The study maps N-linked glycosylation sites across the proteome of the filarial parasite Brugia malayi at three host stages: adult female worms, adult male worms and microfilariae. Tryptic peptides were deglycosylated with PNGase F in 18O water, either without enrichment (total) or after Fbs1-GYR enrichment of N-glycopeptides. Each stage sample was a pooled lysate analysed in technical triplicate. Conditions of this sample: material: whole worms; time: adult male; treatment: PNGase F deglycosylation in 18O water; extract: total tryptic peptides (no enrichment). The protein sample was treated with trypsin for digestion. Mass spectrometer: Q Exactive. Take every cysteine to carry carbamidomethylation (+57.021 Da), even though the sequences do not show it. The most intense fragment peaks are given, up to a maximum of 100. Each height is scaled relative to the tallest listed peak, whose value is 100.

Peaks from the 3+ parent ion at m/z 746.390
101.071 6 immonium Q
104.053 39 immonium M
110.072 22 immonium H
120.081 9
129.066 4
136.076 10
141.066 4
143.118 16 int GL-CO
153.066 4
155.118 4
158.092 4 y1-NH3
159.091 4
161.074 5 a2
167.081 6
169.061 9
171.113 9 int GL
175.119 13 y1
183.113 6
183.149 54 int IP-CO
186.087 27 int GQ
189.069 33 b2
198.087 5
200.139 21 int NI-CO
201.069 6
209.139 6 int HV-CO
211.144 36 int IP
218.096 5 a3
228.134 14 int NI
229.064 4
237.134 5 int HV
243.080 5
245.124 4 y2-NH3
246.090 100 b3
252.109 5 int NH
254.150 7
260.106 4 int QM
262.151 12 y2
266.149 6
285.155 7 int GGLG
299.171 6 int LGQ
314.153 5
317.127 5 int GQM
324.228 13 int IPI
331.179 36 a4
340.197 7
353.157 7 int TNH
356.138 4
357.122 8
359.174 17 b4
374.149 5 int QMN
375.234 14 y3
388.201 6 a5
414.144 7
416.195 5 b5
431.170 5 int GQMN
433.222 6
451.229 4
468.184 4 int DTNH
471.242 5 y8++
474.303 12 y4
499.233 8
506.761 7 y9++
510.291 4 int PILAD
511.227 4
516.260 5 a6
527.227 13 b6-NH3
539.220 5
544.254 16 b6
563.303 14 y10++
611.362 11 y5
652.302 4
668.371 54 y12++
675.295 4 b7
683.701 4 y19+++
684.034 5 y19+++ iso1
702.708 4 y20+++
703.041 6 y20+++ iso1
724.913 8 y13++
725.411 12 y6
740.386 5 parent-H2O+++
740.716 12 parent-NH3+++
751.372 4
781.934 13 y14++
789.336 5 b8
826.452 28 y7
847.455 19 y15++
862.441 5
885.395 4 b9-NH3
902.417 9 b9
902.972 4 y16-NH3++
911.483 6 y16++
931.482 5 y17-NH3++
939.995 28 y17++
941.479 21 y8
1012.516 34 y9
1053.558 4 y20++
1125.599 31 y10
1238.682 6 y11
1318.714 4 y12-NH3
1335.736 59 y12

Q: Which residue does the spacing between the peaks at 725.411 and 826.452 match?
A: Between the peaks lies a gap of 101.041, matching threonine (T), for which the residue mass is 101.048.

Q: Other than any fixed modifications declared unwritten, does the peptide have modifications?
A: No, none.

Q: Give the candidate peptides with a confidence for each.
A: MGGLGQMNIPILADTNHVISR
Posterior probability: 0.99